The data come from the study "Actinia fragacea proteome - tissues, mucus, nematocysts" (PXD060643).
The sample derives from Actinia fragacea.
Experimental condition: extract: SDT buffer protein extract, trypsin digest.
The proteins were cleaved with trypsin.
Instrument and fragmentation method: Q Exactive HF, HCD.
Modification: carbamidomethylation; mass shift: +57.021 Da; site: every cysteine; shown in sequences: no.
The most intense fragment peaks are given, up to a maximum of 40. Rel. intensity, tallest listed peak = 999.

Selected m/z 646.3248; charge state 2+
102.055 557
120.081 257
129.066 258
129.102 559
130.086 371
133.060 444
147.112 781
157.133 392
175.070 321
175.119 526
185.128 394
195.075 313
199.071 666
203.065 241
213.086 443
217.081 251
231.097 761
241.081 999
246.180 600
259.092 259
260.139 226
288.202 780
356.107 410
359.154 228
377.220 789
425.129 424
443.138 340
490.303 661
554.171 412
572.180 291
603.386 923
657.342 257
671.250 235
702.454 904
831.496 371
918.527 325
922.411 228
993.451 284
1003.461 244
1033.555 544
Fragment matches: 147.11 y1; 246.18 y2; 377.22 y3; 490.30 y4; 603.39 y5; 702.45 y6; 831.50 y7; 918.53 y8; 1033.56 y9; 259.09 b2; 129.10 y1-H2O; 130.09 y1-NH3; 241.08 b2-H2O; 356.11 b3-H2O; 443.14 b4-H2O; 572.18 b5-H2O; 671.25 b6-H2O; 102.06 a1; 231.10 a2; 175.07 internal DS-CO; 199.07 internal SE-H2O; 203.07 internal DS; 217.08 internal SE
Best hit: EEDSEVLLMVK
Certainty: high, 99%
Calculated mass: 1290.6377 Da
Explained intensity: 67%
Bonds covered: 9 of 10
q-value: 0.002
From protein: Protein CutA homolog (LOC116297729, A0A6P8I2X6)
Residues: 79-89
Neutral mass: 1290.635 Da
Stretches of unproven order: none